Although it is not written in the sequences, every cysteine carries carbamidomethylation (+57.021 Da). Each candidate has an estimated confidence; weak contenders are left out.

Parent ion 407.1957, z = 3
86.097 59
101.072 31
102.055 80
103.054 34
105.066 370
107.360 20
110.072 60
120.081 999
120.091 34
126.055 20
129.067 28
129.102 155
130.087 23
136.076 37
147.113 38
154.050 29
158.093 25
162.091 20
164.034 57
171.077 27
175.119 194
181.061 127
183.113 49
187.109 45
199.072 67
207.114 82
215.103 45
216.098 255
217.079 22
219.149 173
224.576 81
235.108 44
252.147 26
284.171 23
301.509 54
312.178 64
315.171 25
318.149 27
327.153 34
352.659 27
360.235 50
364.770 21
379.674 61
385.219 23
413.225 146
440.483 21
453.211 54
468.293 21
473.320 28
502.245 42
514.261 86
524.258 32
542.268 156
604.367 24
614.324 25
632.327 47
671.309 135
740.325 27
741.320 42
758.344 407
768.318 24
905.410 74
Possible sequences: {"SQVFSEETHR": "99%"}
Mods: none
Chemical formula: C51H78N16O19
Calculated monoisotopic mass: 1218.5629 Da
From protein: DUF4287 domain-containing protein (OGH68_14180, A0ABY6I9V4)
Species: Streptomyces peucetius
Precursor neutral mass: 1218.565 Da
Order not shown by the fragments: S1-Q2
Fragment matches: 101.072 immonium Q; 102.055 immonium E; 110.072 immonium H; 120.081 immonium F; 158.093 y1-17; 175.119 y1; 199.072 b2-17; 207.114 y3(2+); 216.098 b2; 235.108 internal-FS; 312.178 y2; 327.153 y5-18(2+); 379.674 y6(2+); 413.225 y3; 453.211 y7(2+); 524.258 y4-18; 542.268 y4; 671.309 y5; 740.325 y6-18; 741.320 y6-17; 758.344 y6; 905.410 y7

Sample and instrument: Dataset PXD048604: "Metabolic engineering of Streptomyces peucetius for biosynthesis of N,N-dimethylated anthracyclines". The sample was obtained from Streptomyces peucetius subsp. caesius. Cleavage enzyme: trypsin. Instrument: Q Exactive HF; fragmentation: HCD.